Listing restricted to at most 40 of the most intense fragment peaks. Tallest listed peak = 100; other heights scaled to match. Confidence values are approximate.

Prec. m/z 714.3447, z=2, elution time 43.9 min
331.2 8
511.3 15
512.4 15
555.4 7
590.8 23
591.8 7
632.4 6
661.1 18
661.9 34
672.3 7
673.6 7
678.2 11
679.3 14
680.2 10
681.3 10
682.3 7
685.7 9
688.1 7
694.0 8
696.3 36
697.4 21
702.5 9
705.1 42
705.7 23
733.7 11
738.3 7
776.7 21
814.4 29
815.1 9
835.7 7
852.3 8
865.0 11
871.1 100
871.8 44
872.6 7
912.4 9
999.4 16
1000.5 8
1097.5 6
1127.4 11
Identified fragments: y3 = 331.2 | y10-H2O 2+ = 555.4 | y13-H2O 2+ = 661.9 | y6 = 678.2 | precursor-H2O 2+ = 705.1 | y8 = 912.4 | y9 = 999.4 | y9 iso1 = 1000.5 | b11 = 1097.5 | y10 = 1127.4
Suggested sequence: SGGVQSSFTM(ox)VSPK
Confidence in the match: probable, 90%
Elemental formula: C60H98N16O22S
Mass error: -1.0 ppm
Matched intensity: 23%
Bonds covered: 5 of 13
Measured neutral mass: 1426.675 Da
Order not fixed by the main ion series: S1-V4, S7-F8, T9-V11, S12-K14

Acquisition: Digestion protease: trypsin. Which fragmentation method? CID. Fragments were measured at unit resolution, so match them within 0.5 m/z.